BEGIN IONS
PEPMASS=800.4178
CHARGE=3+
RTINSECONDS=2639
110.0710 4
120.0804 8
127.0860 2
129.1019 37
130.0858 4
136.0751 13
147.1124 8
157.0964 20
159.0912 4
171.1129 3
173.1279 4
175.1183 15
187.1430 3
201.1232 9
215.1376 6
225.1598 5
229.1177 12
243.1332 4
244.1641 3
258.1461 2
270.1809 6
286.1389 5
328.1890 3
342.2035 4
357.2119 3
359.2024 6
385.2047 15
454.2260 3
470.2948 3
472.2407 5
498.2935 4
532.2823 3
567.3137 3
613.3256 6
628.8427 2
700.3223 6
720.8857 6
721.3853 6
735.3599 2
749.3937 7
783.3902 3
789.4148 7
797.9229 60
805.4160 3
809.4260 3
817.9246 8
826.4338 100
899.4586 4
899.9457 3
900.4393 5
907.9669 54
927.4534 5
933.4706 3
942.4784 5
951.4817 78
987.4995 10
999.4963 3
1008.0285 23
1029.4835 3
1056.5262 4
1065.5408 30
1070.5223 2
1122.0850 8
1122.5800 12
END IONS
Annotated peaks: 175.1183 y1, 987.4995 y8, 628.8427 y10++, 720.8857 y12++, 749.3937 y13++, 797.9229 y14++, 826.4338 y15++, 907.9669 y16++, 951.4817 y17++, 1008.0285 y18++, 1065.5408 y19++, 1122.0850 y20++, 157.0964 b2, 270.1809 b3, 385.2047 b4, 498.2935 b5, 805.4160 b8, 1056.5262 b11, 789.4148 y14-NH3++, 817.9246 y15-NH3++, 899.4586 y16-NH3++, 942.4784 y17-H2O++, 999.4963 y18-NH3++, 567.3137 b6-H2O, 129.1019 a2, 357.2119 a4, 470.2948 a5, 173.1279 int LS-CO, 201.1232 int LS, 229.1177 int LD, 342.2035 int LDL, 136.0751 imm Y, 159.0912 imm W, 721.3853 y12++ isotope, 1122.5800 y20++ isotope
Best match: GVLDLSYGPGPSLRPQNVTSWR 99%
Mods: none | Chemical formula: C107H167N31O32 | Calculated mass: 2398.2393 Da | Precursor error: -3.2 ppm | Intensity explained: 83% | Bond coverage: 13 of 21 | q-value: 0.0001 | Protein match: Protein PRRC2B (PRRC2B, Q5JSZ5) | Protein's organism: Homo sapiens | Neutral mass: 2398.232 Da

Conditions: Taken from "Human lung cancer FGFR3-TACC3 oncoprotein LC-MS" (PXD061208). This one is from Homo sapiens. Protein digestion was performed with trypsin. For these measurements the instrument was Orbitrap Exploris 480 and fragmentation was done by HCD.